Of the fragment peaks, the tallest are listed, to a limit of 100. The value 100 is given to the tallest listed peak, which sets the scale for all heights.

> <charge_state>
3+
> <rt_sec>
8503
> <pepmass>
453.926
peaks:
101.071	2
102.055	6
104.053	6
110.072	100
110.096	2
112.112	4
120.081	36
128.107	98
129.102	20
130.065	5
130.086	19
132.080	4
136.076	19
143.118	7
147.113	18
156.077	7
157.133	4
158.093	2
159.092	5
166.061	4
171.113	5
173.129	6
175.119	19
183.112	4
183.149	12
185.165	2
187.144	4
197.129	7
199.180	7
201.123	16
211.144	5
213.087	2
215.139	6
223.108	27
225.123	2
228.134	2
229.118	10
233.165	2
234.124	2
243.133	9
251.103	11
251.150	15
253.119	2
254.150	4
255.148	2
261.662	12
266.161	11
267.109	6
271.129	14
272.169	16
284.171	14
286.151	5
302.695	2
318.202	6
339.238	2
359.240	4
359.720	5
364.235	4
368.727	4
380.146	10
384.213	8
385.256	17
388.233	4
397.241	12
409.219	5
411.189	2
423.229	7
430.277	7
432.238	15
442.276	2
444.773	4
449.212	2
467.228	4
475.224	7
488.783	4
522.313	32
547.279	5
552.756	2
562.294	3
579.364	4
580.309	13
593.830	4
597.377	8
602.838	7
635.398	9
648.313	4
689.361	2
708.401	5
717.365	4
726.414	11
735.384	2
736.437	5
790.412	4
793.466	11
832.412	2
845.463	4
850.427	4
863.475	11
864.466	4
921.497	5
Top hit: [+42.0106]-LDLIHESILHK - 0.99
Chemical formula: C62H102N16O18 | Cleavages seen: 9 of 10 | Measured neutral mass: 1358.756 Da
Explained peaks: y1 (147.113), y2 (284.171), y5 (597.377), y6 (726.414), y7 (863.475), y7^2 (432.238), y8^2 (488.783), y10^2 (602.838), b2 (271.129), b3 (384.213), b7 (850.427), y1-H2O (129.102), y1-NH3 (130.086), y2-H2O (266.161), y5-H2O (579.364), y6-H2O (708.401), y7-H2O (845.463), y10-H2O^2 (593.830), b2-H2O (253.119), b7-H2O (832.412), a1 (128.107), a2 (243.133), int. LIH (364.235), int. IHES (467.228), imm(E) (102.055), imm(H) (110.072)

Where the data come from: The sample was sourced from Homo sapiens. Conditions of this sample: strain: OVISE; material: cultured cells; genotype: ARID1A mutant with tet-inducible wild-type ARID1A; treatment: doxycycline (ARID1A induction); dose: 1 µg/ml; time: 96 h; medium: RPMI 1640 with 10% fetal calf serum. Proteins were cut into peptides with trypsin. Which fragmentation method? HCD.